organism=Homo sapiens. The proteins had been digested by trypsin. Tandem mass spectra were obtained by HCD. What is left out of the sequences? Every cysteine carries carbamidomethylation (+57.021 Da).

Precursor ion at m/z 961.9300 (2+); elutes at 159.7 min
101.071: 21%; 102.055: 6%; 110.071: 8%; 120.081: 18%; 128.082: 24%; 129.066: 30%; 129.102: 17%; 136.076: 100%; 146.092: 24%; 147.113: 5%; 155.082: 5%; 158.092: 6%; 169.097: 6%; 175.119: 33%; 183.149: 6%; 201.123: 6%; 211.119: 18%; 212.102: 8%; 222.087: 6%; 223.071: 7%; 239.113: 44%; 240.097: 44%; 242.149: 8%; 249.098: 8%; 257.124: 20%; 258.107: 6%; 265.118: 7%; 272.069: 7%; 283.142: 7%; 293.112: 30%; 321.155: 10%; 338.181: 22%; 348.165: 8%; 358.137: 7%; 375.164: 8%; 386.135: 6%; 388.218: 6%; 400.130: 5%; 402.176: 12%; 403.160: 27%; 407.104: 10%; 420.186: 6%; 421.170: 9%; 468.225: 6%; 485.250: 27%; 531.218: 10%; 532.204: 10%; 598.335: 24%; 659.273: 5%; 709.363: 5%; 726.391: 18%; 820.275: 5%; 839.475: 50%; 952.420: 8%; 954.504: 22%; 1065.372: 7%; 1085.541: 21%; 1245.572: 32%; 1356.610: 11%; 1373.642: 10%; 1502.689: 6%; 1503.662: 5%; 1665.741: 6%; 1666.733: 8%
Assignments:
a_1 101.071
Imm-E 102.055
Imm-F 120.081
Imm-Y 136.076
y_1-NH3 158.092
y_1 175.119
b_2-H2O 239.113
b_2-NH3 240.097
int LQ 242.149
b_2 257.124
int EQ 258.107
int YE-CO 265.118
int YE 293.112
y_2-NH3 321.155
y_2 338.181
b_3-H2O 402.176
b_3-NH3 403.160
int CMD 407.104
b_3 420.186
int QYE 421.170
y_3-NH3 468.225
y_3 485.250
b_4-H2O 531.218
b_4-NH3 532.204
y_4 598.335
b_5-H2O 659.273
y_5-NH3 709.363
y_5 726.391
y_6 839.475
parent-H2O++ 952.420
y_7 954.504
b_8-H2O 1065.372
y_8 1085.541
y_9 1245.572
y_10-NH3 1356.610
y_10 1373.642
y_12 1665.741
y_12 isotope 1666.733
Best candidate: QQYEQCMDLQLFYR isolated at M+1
Confidence: 90%
Modified residues: only the fixed ones; Elemental formula: C84H124N22O26S2; Monoisotopic mass: 1920.8499 Da; Matched intensity: 74%; Backbone bonds with an ion: 12 of 13; Source protein: Spectrin alpha chain, non-erythrocytic 1 (SPTAN1, Q13813); Residues: 461-474; Species: Homo sapiens; Measured neutral mass: 1921.845 Da (M+1 peak)